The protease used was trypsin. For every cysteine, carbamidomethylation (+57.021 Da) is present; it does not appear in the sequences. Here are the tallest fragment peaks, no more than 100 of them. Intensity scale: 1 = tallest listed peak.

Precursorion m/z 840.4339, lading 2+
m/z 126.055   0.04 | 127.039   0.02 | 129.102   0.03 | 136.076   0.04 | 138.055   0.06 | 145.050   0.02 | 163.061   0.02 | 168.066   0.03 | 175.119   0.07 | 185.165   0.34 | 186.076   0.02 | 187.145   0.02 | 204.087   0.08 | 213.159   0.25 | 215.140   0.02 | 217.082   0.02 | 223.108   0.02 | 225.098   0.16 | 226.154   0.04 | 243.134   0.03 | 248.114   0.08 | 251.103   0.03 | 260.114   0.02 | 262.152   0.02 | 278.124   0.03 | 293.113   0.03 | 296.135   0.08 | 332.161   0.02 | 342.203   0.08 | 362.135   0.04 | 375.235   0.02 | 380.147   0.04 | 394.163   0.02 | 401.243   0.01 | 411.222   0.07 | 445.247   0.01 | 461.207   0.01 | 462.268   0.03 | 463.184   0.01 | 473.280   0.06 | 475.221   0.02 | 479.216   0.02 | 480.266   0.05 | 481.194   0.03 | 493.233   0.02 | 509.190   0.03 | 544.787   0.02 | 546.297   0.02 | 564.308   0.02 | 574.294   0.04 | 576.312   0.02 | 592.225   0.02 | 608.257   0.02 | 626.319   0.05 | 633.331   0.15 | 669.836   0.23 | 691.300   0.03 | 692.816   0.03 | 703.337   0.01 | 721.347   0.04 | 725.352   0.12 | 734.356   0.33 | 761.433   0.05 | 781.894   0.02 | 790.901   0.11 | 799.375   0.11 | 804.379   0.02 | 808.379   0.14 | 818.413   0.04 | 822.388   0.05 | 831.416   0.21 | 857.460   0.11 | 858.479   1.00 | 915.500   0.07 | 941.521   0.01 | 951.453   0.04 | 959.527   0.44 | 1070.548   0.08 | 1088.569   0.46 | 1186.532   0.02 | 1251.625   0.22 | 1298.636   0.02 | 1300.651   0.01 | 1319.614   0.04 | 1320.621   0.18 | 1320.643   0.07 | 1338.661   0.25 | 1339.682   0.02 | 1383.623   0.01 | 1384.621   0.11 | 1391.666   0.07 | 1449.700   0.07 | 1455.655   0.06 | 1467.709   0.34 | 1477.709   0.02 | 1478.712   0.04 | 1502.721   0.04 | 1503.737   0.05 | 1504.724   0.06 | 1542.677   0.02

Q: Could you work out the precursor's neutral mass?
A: 1678.853 Da, found by subtracting 1.00728 from the m/z and multiplying the difference by 2.

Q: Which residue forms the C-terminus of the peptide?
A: Arginine (R).

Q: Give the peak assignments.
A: 858.48 = y8, 1088.57 = y10, 959.53 = y9, 1467.71 = y13, 185.17 = a2, 734.36 = y13^2, 1338.66 = y12, 213.16 = b2, 669.84 = y12^2, 1251.63 = y11, 633.33 = y6, 725.35 = y13-H2O^2, 790.90 = y14^2, 342.20 = b3, 1070.55 = y10-H2O, 175.12 = y1, 1449.70 = y13-H2O, 411.22 = b4-H2O, 1320.64 = y12-H2O, 626.32 = y11^2, 822.39 = b7, 761.43 = y7, 480.27 = y9^2, 574.29 = b5-H2O, 380.15 = int(ESY), 136.08 = immonium Y, 362.14 = int(ESY-H2O), 721.35 = b6, 226.15 = int(PK), 293.11 = int(YE), 481.19 = int(SYET), 509.19 = int(ESYE), 462.27 = y4, 243.13 = int(IE), 251.10 = int(SY), 262.15 = y2, 217.08 = int(ES), 804.38 = b7-H2O, 576.31 = y5, 781.89 = y14-H2O^2, 223.11 = int(SY-CO), 394.16 = int(YET), 375.24 = y3, 215.14 = int(IE-CO), 544.79 = y10^2, 941.52 = y9-H2O, 703.34 = b6-H2O

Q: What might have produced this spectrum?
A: VIESYETPKGNSLSR
Match confidence: firm
Probable second peptide in the scan: HSAPTSM[+15.9949]SFEDQVAR (2+, m/z 839.88): 225.10 = b2, 296.14 = b3, 473.28 = y4, 951.45 = y8, 1383.62 = y12